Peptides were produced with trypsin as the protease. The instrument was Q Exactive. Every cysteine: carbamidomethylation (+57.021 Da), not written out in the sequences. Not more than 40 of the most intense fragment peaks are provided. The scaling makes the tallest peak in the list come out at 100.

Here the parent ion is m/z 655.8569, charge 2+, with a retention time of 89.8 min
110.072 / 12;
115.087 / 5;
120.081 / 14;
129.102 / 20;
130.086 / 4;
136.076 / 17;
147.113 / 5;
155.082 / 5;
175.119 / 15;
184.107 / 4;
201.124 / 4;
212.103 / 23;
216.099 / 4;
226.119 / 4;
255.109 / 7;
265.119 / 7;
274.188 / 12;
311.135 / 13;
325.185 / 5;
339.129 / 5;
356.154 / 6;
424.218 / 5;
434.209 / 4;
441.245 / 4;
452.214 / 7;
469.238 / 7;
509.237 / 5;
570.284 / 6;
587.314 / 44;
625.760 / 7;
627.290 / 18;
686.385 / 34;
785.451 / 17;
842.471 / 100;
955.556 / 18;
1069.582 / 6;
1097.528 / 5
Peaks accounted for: [(175.119, "y1 +R"), (274.188, "y2 +V"), (587.314, "y5 +PSE"), (686.385, "y6 +V"), (785.451, "y7 +V"), (842.471, "y8 +G"), (955.556, "y9 +L"), (1069.582, "y10 +N"), (356.154, "b4"), (469.238, "b5 +L"), (570.284, "y5-NH3"), (339.129, "b4-NH3"), (452.214, "b5-NH3"), (509.237, "b6-NH3"), (441.245, "a5"), (155.082, "internal-GP"), (184.107, "internal-PN-CO"), (212.103, "internal-PN"), (325.185, "internal-PNL")]
Rank 1: SGPNLGVVPSEVR, 0.99
Modifications: none | Calculated mass: 1309.6990 Da | Matched intensity: 68% | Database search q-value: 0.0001 | Order not shown by the fragments: S1-P3, P9-E11